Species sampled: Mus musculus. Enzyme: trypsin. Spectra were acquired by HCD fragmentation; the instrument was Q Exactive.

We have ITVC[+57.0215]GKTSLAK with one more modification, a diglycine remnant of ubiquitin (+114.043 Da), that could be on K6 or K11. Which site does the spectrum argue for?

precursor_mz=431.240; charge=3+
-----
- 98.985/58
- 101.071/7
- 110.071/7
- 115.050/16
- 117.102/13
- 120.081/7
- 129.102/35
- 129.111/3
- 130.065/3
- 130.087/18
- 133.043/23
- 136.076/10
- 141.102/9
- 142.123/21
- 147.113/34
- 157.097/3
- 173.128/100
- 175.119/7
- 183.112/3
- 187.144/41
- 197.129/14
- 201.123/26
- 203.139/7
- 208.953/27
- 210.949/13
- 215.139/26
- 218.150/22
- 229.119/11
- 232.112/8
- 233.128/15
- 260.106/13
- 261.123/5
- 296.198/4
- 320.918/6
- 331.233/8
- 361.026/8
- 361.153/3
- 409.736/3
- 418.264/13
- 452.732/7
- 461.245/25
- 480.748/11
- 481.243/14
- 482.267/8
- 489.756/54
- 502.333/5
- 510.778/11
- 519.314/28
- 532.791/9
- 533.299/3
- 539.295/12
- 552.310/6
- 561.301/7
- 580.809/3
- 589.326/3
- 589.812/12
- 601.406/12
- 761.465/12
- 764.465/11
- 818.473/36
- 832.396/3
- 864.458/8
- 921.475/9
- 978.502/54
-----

It sits on K6: ITVC[+57.0215]GK[+114.0429]TSLAK. What is seen for y1 at 147.113, y2 at 218.150 and y5 at 519.314 fits K6 and does not fit K11.

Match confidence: 99%
Fragment assignments: 147.113 is y1, 218.150 is y2, 331.233 is y3, 418.264 is y4, 519.314 is y5, 818.473 is y7, 409.736 is y7++, 978.502 is y8, 489.756 is y8++, 539.295 is y9++, 589.812 is y10++, 215.139 is b2, 481.243 is b8++, 129.102 is y1-H2O, 130.087 is y1-NH3, 201.123 is y2-NH3, 480.748 is y8-H2O++, 580.809 is y10-H2O++, 197.129 is b2-H2O, 296.198 is b3-H2O, 187.144 is a2, 232.112 is internal VC[+57.0215]-CO, 260.106 is internal VC[+57.0215], 361.153 is internal TVC[+57.0215], 133.043 is immonium C(cam)